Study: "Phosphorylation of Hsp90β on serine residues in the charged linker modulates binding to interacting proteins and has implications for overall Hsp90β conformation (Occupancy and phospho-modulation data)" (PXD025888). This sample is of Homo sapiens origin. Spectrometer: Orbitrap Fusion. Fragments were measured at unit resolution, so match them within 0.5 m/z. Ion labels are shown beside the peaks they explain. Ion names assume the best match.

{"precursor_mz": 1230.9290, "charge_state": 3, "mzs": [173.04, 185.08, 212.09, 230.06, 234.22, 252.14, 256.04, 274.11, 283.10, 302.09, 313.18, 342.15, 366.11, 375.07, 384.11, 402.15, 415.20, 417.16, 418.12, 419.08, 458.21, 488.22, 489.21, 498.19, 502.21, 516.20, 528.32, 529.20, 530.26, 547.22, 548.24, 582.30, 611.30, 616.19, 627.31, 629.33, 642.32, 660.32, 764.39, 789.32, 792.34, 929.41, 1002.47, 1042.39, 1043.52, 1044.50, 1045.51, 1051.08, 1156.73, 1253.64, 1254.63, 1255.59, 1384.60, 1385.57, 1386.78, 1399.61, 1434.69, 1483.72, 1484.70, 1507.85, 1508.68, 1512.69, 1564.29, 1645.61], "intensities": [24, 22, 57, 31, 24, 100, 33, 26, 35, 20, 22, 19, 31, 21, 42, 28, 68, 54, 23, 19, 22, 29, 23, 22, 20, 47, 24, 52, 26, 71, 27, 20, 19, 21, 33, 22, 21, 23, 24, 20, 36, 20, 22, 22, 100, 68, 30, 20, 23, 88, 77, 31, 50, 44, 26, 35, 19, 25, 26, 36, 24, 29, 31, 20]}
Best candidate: no reliable match